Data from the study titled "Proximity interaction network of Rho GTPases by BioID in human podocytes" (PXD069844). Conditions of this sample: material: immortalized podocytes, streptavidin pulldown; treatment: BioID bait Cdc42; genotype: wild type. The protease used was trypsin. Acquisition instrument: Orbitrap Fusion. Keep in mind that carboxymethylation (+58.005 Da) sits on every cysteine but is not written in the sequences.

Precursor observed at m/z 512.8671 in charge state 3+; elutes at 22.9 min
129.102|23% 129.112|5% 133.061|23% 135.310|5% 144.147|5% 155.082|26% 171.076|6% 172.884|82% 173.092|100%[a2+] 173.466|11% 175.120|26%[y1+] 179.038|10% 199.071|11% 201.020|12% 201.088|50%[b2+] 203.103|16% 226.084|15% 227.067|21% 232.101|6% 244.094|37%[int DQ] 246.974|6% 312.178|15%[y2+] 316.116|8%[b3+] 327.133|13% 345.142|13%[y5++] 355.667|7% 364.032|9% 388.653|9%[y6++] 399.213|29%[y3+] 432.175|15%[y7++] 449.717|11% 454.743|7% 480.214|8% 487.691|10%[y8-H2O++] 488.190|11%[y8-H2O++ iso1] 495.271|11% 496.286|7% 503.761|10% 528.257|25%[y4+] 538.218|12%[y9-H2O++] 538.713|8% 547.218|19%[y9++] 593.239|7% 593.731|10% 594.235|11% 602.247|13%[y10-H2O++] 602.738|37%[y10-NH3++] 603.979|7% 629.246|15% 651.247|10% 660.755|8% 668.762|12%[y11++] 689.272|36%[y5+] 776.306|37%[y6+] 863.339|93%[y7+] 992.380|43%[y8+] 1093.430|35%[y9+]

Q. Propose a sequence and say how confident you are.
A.
1) AEDQTESSCESHR, probability 0.99

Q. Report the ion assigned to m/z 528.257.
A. At m/z 528.257 the ion is y4+, which denotes the last 4 residues (ESHR), charge 1+.